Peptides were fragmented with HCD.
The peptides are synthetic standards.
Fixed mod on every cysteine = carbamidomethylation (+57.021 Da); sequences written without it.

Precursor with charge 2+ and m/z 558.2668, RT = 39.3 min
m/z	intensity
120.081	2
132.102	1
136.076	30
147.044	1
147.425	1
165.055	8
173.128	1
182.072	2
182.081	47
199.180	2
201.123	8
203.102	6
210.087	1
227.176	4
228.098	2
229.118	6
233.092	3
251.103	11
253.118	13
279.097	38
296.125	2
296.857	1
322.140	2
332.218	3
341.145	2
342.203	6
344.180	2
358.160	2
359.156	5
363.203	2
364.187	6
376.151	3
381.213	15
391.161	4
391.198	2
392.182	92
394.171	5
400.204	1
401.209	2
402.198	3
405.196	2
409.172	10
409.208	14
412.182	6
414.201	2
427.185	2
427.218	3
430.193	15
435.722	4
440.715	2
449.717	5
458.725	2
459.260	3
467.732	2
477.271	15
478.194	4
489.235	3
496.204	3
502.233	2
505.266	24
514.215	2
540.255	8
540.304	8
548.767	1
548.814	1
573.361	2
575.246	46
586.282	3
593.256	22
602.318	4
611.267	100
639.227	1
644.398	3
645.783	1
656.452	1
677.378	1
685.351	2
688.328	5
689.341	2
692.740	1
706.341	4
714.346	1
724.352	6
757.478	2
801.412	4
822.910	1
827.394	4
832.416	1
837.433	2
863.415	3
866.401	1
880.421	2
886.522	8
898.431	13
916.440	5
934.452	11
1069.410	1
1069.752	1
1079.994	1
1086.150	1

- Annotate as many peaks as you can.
  182.081 is y1 | 253.118 is y2 | 427.185 is y4 | 514.215 is y5 | 611.267 is y6 | 724.352 is y7 | 837.433 is y8 | 279.097 is b2 | 392.182 is b3 | 505.266 is b4 | 602.318 is b5 | 863.415 is b8 | 934.452 is b9 | 322.140 is y3-H2O | 409.172 is y4-H2O | 496.204 is y5-H2O | 593.256 is y6-H2O | 706.341 is y7-H2O | 916.440 is b9-H2O | 251.103 is a2 | 364.187 is a3 | 477.271 is a4 | 199.180 is int(LL-CO) | 201.123 is int(DL-CO) | 227.176 is int(LL) | 229.118 is int(DL) | 342.203 is int(DLL) | 359.156 is int(PSSS) | 430.193 is int(PSSSA) | 136.076 is imm. Y

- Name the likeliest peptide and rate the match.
  YDLLPSSSAY
Confidence: very high, 99%